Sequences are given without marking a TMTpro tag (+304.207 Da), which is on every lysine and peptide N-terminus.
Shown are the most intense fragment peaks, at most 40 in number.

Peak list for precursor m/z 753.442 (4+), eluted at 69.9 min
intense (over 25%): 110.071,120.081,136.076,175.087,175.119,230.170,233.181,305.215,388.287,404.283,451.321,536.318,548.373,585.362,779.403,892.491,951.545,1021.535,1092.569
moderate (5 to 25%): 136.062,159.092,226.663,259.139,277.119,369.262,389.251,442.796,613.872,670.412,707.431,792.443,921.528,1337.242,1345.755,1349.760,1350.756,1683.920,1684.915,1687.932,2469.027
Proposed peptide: KFVADGIFKAELNEFLTR
Probability: 99%
Next best: none
Theoretical neutral mass: 3009.7473 Da | Matched intensity: 49% | Cleavages seen: 12 of 17 | Protein: Small ribosomal subunit protein uS3 (RPS3, P23396) | Protein positions: 10-27 | Species: Homo sapiens
Annotated peaks: Imm-F (120.081); y1 (175.119); y2-NH3 (259.139); int(EF) (277.119); cleaved tag (305.215); b1 2+ (369.262); y3 (389.251); b2 2+ (442.796); y4 (536.318); b5 2+ (585.362); b6 2+ (613.872); b7 2+ (670.412); y6 (779.403); y7 (892.491); y13 2+ (921.528); y8 (1021.535); y9 (1092.569)

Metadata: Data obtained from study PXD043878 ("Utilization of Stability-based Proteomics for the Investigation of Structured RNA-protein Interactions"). The origin of the sample is Homo sapiens. Conditions of this sample: strain: LNCaP; material: nuclear lysate. Protein digestion was performed with trypsin. Recorded with HCD fragmentation (instrument: Orbitrap Exploris 480).